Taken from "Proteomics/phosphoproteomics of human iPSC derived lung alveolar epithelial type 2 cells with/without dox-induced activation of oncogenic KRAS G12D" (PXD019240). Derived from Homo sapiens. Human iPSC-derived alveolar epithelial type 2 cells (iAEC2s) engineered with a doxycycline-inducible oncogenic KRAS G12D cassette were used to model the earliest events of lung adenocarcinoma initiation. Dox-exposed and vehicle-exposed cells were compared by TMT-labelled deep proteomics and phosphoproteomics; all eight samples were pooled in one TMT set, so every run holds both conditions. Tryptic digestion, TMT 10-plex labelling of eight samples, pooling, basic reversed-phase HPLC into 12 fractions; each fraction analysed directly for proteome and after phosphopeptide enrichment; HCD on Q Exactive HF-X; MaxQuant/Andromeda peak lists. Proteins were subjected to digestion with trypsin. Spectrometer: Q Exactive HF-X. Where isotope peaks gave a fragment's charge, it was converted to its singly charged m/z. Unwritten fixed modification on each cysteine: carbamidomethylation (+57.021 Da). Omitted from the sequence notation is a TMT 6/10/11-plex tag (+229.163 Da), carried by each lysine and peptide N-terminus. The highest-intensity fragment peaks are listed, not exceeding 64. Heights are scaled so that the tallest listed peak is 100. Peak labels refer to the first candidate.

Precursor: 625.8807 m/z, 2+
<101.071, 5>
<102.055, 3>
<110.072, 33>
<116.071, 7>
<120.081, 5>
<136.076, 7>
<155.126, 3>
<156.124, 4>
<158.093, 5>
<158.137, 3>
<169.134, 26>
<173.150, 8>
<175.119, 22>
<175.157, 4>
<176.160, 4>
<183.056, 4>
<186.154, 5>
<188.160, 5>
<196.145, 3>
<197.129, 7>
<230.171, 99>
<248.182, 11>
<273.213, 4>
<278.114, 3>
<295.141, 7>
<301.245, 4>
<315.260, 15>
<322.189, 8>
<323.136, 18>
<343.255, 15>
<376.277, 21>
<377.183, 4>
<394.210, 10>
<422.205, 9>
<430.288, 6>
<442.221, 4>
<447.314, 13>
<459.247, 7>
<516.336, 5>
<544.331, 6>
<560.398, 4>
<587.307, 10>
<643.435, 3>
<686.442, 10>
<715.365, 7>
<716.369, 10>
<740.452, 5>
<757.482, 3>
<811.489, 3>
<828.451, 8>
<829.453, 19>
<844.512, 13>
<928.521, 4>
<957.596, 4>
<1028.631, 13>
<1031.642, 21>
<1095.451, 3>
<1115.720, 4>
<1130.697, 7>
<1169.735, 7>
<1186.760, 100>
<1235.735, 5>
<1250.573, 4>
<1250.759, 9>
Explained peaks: 230.171 (intact tag) | 315.260 (a1) | 343.255 (b1) | 376.277 (y1) | 430.288 (b2) | 447.314 (y2) | 516.336 (a3) | 544.331 (b3) | 560.398 (y3) | 643.435 (y4-CH4SO) | 740.452 (b5-CH4SO) | 757.482 (y5-CH4SO) | 811.489 (b6-CH4SO) | 844.512 (y6-CH4SO) | 1250.759 (prec)
Shortlist:
  ISNM[+15.9949]IAK - probable
Modified residues: oxidation on M4
Theoretical neutral mass: 1249.7470 Da
Mass error: -0.1 ppm
Share of listed intensity explained: 31%
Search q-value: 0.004
Protein match: Checkpoint protein HUS1 (HUS1, O60921)
Species: Homo sapiens
Neutral mass: 1249.747 Da
Residues the ladder does not order: none